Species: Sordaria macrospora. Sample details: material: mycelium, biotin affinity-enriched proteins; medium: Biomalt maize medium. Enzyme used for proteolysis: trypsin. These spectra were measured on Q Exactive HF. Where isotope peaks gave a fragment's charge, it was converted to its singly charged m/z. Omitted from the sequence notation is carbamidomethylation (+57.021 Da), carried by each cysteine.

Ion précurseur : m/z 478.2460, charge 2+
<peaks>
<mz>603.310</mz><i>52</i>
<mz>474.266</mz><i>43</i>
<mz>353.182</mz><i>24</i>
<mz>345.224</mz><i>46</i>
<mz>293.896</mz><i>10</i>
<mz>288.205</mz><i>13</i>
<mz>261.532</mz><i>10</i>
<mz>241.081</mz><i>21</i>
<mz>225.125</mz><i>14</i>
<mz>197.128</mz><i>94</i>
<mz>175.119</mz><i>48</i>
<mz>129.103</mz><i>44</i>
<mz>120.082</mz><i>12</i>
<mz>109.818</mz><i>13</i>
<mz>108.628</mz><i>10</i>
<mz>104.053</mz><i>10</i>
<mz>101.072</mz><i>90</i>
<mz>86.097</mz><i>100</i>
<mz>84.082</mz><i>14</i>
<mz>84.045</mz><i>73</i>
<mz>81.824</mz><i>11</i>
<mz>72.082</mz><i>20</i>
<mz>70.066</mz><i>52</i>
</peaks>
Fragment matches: {"84.045": "a1", "86.097": "Imm-L/I", "101.072": "Imm-Q", "175.119": "y1", "197.128": "a2", "225.125": "b2", "288.205": "y2", "345.224": "y3", "353.182": "b3", "474.266": "y4", "603.310": "y5"}
Proposed peptide: [-17.0265]-QIQEEGLR
Conf.: almost certain
Molecular formula: C40H66N12O15
Calculated monoisotopic mass: 954.4771 Da
Mass error: +0.4 ppm
Intensity explained: 72%
Backbone bonds with an ion: 6 of 7
Protein match: Eukaryotic translation initiation factor 3 subunit C (NIP1, A0A8S8ZJD4)
Residues: 725-732
Precursor neutral mass: 954.477 Da
Order not shown by the fragments: Q1-I2